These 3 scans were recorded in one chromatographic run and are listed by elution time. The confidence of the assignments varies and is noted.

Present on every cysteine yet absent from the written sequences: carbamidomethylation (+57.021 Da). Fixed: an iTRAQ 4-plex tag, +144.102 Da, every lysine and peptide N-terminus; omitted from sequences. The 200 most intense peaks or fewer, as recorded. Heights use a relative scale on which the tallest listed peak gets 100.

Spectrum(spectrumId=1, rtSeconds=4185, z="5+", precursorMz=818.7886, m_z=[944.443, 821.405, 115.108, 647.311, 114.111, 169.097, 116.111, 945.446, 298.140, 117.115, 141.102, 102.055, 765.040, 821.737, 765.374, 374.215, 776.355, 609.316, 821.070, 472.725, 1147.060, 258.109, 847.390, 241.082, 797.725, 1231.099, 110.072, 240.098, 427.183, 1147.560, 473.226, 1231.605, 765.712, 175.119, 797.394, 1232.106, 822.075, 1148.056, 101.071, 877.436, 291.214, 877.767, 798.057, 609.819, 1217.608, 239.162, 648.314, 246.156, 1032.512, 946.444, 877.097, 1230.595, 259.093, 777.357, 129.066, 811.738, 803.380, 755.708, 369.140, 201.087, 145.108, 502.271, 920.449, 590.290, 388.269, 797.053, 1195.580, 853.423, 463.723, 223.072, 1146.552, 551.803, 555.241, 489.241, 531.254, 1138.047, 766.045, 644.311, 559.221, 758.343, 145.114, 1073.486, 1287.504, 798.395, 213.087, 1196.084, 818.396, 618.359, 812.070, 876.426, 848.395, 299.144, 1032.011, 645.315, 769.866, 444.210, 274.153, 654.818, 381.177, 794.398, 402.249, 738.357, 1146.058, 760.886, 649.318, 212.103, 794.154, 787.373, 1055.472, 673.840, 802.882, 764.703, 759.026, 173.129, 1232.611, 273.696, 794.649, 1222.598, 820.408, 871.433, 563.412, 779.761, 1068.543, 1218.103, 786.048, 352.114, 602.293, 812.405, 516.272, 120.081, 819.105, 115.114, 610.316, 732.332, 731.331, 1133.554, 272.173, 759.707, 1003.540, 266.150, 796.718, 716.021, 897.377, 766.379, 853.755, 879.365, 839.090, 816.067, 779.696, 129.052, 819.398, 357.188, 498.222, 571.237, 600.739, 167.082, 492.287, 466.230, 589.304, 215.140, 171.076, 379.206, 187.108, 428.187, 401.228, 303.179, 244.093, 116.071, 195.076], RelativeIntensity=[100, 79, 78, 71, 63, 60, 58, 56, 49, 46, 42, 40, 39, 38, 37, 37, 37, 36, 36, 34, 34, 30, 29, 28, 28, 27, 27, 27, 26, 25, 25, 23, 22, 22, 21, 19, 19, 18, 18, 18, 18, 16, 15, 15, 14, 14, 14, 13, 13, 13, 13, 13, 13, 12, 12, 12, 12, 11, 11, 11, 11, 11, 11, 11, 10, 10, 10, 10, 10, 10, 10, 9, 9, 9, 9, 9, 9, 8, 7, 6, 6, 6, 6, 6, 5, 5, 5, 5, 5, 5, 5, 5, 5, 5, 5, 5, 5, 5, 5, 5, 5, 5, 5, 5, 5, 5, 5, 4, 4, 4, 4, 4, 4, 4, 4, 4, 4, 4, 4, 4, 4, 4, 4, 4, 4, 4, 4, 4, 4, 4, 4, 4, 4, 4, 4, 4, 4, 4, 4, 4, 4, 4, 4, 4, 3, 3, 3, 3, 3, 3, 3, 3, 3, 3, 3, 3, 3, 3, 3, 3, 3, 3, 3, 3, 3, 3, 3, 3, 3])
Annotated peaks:
| m/z | ion |
|---|---|
| 944.44 | y9 |
| 821.41 | b18+++ M+1 |
| 115.11 | reporter |
| 647.31 | y6 |
| 114.11 | reporter |
| 169.10 | int(PA) |
| 116.11 | reporter |
| 945.45 | y9 M+1 |
| 298.14 | int(EPA) |
| 117.12 | reporter |
| 141.10 | int(PA-CO) |
| 102.06 | imm(E) |
| 765.04 | b16+++ |
| 821.74 | b18+++ M+2 |
| 765.37 | b16+++ M+1 |
| 374.22 | y3 |
| 776.36 | y7 |
| 609.32 | b8++ |
| 821.07 | b18+++ |
| 472.73 | y9++ |
| 1147.06 | b16++ |
| 258.11 | int(QE) |
| 847.39 | y8 |
| 241.08 | int(EE-H2O) |
| 797.73 | b17+++ M+1 |
| 1231.10 | b18++ |
| 240.10 | int(QE-H2O) |
| 427.18 | int(PAEE) |
| 1147.56 | b16++ M+1 |
| 473.23 | y9++ M+1 |
| 1231.61 | b18++ M+1 |
| 765.71 | b16+++ M+2 |
| 175.12 | y1 |
| 797.39 | b17+++ |
| 1232.11 | b18++ M+2 |
| 822.08 | b18+++ M+3 |
| 1148.06 | b16++ M+2 |
| 101.07 | imm(Q) |
| 877.44 | b20+++ M+1 |
| 877.77 | b20+++ M+2 |
| 798.06 | b17+++ M+2 |
| 609.82 | b8++ M+1 |
| 648.31 | y6 M+1 |
| 246.16 | y2 |
| 1032.51 | b14++ M+1 |
| 946.44 | y9 M+2 |
| 877.10 | b20+++ |
| 259.09 | int(EE) |
| 777.36 | y7 M+1 |
| 803.38 | b11++ M+1 |
| 201.09 | int(EA) |
| 145.11 | tag ion |
| 502.27 | b6++ |
| 590.29 | y5 |
| 1195.58 | b17++ |
| 853.42 | b19+++ |
| 463.72 | y9-H2O++ |
| 551.80 | b7++ |
| 555.24 | int(PAEEQ) |
| 489.24 | y4 |
| 531.25 | b3 |
| 1138.05 | b16-H2O++ |
| 766.05 | b16+++ M+3 |
| 758.34 | y7-H2O |
| 1073.49 | y10 |
| 798.40 | b17+++ M+3 |
| 1196.08 | b17++ M+1 |
| 848.40 | y8 M+1 |
| 299.14 | int(EPA) M+1 |
| 1032.01 | b14++ |
| 274.15 | b1 |
| 402.25 | int(EK) |
| 738.36 | b10++ |
| 649.32 | y6 M+2 |
| 1055.47 | y10-H2O |
| 673.84 | b9++ |
| 802.88 | b11++ |
| 1232.61 | b18++ M+3 |
| 1222.60 | b18-NH3++ |
| 602.29 | b4 |
| 115.11 | reporter |
| 610.32 | b8++ M+2 |
| 732.33 | b5 M+1 |
| 731.33 | b5 |
| 1003.54 | b6 |
| 266.15 | int(PAP) |
| 853.76 | b19+++ M+1 |
| 357.19 | y3-NH3 |
| 571.24 | int(PAEGTD) |
| 466.23 | int(PAPAE) |
| 428.19 | int(PAEE) M+1 |
| 244.09 | int(DQ) |
Best hit: EQEAEKVDEEEGEKTEPAPAEEQEPAEGTDQAR as its M+2 isotope, 0.95
Modified residues: only the fixed ones
Matched intensity: 81%
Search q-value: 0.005

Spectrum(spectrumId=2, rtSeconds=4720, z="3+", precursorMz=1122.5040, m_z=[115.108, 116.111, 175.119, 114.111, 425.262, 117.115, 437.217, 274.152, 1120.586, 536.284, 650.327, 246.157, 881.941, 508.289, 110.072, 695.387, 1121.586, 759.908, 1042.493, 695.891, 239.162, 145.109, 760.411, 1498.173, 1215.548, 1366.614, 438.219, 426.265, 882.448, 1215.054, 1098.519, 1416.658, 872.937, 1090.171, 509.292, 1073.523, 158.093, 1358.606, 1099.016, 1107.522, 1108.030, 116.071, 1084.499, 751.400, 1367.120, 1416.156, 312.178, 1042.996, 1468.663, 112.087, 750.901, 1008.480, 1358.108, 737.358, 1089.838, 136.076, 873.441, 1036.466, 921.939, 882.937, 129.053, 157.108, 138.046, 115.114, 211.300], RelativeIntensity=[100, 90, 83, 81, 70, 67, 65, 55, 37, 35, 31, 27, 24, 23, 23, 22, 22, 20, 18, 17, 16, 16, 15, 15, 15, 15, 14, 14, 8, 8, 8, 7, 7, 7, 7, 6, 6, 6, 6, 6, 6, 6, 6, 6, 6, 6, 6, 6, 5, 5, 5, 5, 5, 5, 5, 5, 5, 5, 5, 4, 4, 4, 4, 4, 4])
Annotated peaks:
| m/z | ion |
|---|---|
| 115.11 | reporter |
| 116.11 | reporter |
| 175.12 | y1 |
| 114.11 | reporter |
| 425.26 | y3 |
| 117.12 | reporter |
| 437.22 | b2 |
| 274.15 | b1 |
| 1120.59 | y9 |
| 536.28 | b3 |
| 650.33 | b4 |
| 246.16 | a1 |
| 881.94 | y14++ |
| 508.29 | a3 |
| 110.07 | imm(H) |
| 695.39 | y11++ |
| 1121.59 | y9 M+1 |
| 759.91 | y12++ |
| 1042.49 | y17-H3PO4++ |
| 695.89 | y11++ M+1 |
| 145.11 | tag ion |
| 760.41 | y12++ M+1 |
| 1215.55 | y20-H3PO4++ M+1 |
| 438.22 | b2 M+1 |
| 426.27 | y3 M+1 |
| 882.45 | y14++ M+1 |
| 1215.05 | y20-H3PO4++ |
| 872.94 | y14-H2O++ |
| 509.29 | a3 M+1 |
| 158.09 | y1-NH3 |
| 751.40 | y12-NH3++ |
| 312.18 | y2 |
| 1043.00 | y17-H3PO4++ M+1 |
| 112.09 | imm(R-NH3) |
| 750.90 | y12-H2O++ |
| 737.36 | b5 |
| 136.08 | imm(Y) |
| 873.44 | y14-H2O++ M+1 |
| 1036.47 | b8-H2O |
| 157.11 | y1-H2O |
| 115.11 | reporter |
Best hit: EYVNSTSEES(ph)HDEDEIRPVQQQDLHR as its M+1 isotope, 0.65; alternatively EYVNSTS(ph)EESHDEDEIRPVQQQDLHR as its M+1 isotope, 0.25; alternatively EYVNST(ph)SEESHDEDEIRPVQQQDLHR as its M+1 isotope, 0.10
Localization is not certain.

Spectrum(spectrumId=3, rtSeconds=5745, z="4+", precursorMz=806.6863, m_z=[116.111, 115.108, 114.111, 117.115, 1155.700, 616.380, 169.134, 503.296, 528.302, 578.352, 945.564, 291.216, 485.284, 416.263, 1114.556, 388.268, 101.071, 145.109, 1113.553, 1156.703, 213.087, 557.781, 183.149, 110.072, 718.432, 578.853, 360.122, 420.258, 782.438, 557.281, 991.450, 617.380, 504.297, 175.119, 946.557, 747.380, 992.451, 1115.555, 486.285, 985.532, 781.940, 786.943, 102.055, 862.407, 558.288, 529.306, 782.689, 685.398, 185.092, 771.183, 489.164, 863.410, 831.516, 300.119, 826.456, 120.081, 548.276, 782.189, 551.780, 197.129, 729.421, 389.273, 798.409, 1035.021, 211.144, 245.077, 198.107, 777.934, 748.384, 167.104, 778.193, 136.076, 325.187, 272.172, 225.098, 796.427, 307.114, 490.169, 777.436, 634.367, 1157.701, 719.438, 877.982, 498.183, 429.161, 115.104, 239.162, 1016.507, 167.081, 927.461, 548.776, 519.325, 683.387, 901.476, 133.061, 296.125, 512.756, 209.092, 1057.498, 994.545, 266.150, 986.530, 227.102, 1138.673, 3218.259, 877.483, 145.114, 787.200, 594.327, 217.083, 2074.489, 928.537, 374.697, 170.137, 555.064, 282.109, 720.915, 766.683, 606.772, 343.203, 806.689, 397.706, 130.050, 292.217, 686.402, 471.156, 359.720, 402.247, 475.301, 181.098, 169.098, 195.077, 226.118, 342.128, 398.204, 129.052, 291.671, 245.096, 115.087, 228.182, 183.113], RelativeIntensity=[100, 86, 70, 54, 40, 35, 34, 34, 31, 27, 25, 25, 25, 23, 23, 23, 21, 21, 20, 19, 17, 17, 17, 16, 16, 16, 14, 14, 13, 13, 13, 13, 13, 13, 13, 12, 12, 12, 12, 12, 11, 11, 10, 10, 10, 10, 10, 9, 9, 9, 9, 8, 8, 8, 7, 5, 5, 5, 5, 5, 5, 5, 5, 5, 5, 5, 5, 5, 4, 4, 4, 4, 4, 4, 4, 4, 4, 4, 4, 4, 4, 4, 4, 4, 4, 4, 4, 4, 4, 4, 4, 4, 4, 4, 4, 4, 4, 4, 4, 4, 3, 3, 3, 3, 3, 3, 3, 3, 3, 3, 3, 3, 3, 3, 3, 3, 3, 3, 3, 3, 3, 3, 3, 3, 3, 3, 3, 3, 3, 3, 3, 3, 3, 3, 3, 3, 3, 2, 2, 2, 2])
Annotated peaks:
| m/z | ion |
|---|---|
| 116.11 | reporter |
| 115.11 | reporter |
| 114.11 | reporter |
| 117.12 | reporter |
| 1155.70 | y9 |
| 528.30 | b4-H2O |
| 578.35 | y9++ |
| 945.56 | y7 |
| 291.22 | y1 |
| 416.26 | y6++ |
| 388.27 | y2 |
| 101.07 | imm(Q) |
| 145.11 | tag ion |
| 1156.70 | y9 M+1 |
| 718.43 | y5 |
| 578.85 | y9++ M+1 |
| 782.44 | precursor-H3PO4++++ M+2 |
| 985.53 | b16-H3PO4++ |
| 781.94 | precursor-H3PO4++++ |
| 102.06 | imm(E) |
| 529.31 | b4-H2O M+1 |
| 782.69 | precursor-H3PO4++++ M+3 |
| 831.52 | y6 |
| 826.46 | b7-NH3 |
| 782.19 | precursor-H3PO4++++ M+1 |
| 729.42 | b11++ |
| 389.27 | y2 M+1 |
| 325.19 | int(PLN) |
| 1157.70 | y9 M+2 |
| 719.44 | y5 M+1 |
| 115.10 | reporter |
| 1138.67 | y9-NH3 |
| 928.54 | y7-NH3 |
| 292.22 | y1 M+1 |
| 359.72 | y5++ |
Best hit: RGTSPVTQVKDETT(ph)AQPLNLSSRPK as its M+1 isotope, 0.35; alternatively RGTSPVTQVKDET(ph)TAQPLNLSSRPK as its M+1 isotope, 0.30; alternatively RGTS(ph)PVTQVKDETTAQPLNLSSRPK as its M+1 isotope, 0.20
Localization is not certain.

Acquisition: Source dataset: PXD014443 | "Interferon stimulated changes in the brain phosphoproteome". Source species: Mus musculus. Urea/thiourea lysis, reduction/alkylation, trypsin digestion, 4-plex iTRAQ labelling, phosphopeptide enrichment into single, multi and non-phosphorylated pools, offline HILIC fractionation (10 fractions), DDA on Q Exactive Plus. Experimental condition: material: primary astrocytes; extract: singly phosphorylated peptides; fraction: 2. Digestion enzyme: trypsin.